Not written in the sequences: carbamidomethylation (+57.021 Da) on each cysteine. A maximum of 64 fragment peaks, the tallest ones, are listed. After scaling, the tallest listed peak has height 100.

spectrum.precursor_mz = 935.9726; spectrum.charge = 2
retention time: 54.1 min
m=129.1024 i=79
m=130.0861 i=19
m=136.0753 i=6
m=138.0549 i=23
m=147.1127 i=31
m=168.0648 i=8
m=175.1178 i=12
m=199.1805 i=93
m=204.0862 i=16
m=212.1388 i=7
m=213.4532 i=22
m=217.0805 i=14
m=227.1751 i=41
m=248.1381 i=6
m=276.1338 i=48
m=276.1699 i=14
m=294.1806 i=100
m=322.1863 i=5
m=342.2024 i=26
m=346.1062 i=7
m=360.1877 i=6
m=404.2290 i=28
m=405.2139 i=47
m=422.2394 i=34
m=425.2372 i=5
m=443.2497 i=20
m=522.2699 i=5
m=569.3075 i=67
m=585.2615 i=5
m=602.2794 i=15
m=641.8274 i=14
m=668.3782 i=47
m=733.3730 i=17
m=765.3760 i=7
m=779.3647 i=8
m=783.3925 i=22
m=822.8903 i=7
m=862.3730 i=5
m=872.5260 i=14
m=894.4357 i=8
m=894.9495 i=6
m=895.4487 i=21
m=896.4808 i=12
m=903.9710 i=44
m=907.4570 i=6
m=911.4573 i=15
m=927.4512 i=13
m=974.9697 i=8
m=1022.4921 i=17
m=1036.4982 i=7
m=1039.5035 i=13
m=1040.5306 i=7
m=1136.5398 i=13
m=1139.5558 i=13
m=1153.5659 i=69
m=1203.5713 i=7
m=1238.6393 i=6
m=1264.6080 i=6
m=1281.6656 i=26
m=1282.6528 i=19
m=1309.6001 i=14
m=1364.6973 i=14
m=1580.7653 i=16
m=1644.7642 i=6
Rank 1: LIDTM[Oxidation]KNQQDVFQFK
Estimated probability: 0.99
Close rivals: none found
Molecular formula: C83H131N21O26S | Mass error: +0.6 ppm | Share of listed intensity explained: 81% | Protein match: Vitellogenin domain-containing protein (DPMN_192633, A0A9D4BFA6) | Precursor neutral mass: 1869.931 Da | Order taken from the database: none
Annotated peaks: {"y1-H2O": 129.1024, "y1-NH3": 130.0861, "y1": 147.1127, "a2": 199.1805, "internal DT": 217.0805, "b2": 227.1751, "internal FQ-CO": 248.1381, "internal FQ": 276.1338, "y2-H2O": 276.1699, "y2": 294.1806, "b3": 342.2024, "y3-H2O": 404.2290, "y3-NH3": 405.2139, "y3": 422.2394, "b4-H2O": 425.2372, "b4": 443.2497, "internal VFQF": 522.2699, "y4": 569.3075, "b10++": 602.2794, "y5": 668.3782, "y12-CH4SO++": 733.3730, "y12++": 765.3760, "y6": 783.3925, "y13++": 822.8903, "y7-NH3": 894.4357, "b8-CH4SO": 896.4808, "prec-CH4SO++": 903.9710, "y7": 911.4573, "prec-NH3++": 927.4512, "y8-NH3": 1022.4921, "y8": 1039.5035, "y9-NH3": 1136.5398, "y9": 1153.5659, "b10": 1203.5713, "b11-CH4SO": 1238.6393, "y10-NH3": 1264.6080, "y10": 1281.6656, "y11-CH4SO": 1364.6973, "y13-CH4SO": 1580.7653, "y13": 1644.7642}

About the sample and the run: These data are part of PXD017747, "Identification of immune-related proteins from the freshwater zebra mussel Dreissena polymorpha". Organism: Dreissena polymorpha. Protease for the digest: trypsin. Spectrometer: Q Exactive HF.